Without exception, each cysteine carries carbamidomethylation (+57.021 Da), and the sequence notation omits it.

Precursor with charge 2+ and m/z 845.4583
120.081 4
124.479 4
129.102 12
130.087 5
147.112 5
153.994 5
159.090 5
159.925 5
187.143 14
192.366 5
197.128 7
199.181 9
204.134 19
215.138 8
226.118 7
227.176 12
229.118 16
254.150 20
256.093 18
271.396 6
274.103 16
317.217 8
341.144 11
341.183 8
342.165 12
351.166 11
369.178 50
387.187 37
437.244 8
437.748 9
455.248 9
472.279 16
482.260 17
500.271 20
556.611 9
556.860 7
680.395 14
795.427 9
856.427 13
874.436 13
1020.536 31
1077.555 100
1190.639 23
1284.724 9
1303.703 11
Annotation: {"147.112": "y1+", "204.134": "y2+", "317.217": "y3+", "680.395": "y6+", "795.427": "y7+", "1020.536": "y9+", "1077.555": "y10+", "1190.639": "y11+", "229.118": "b2+", "387.187": "b4+", "500.271": "b5+", "129.102": "y1-H2O+", "130.087": "y1-NH3+", "369.178": "b4-H2O+", "482.260": "b5-H2O+", "472.279": "a5+", "187.143": "internal-TL-CO", "197.128": "internal-TL-H2O", "199.181": "internal-LI-CO", "215.138": "internal-TL", "226.118": "internal-PQ", "227.176": "internal-LI", "256.093": "internal-DGT-H2O", "274.103": "internal-DGT", "341.144": "internal-PQD"}
Ranking: {"IDGTLIGPQDYSLLGK": "firm, 99%"}
Modifications: none
Molecular formula: C76H124N18O25
Intensity explained: 73%
Cleavages seen: 10 of 15
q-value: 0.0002
Neutral mass: 1688.902 Da
Stretches of unproven order: I1-D2, G3-T4, P8-Q9, Y11-L13

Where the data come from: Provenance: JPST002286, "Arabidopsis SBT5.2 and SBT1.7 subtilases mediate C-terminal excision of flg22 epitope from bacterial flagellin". Conditions of this sample: organism: Arabidopsis thaliana; strain: Columbia; material: native 2D gel piece of submerged culture medium; genotype: wild type; medium: B5 liquid medium with 1% sucrose; extract: in-gel Lys-C/trypsin digest. Digestion protease: trypsin. Acquisition: HCD on Q Exactive.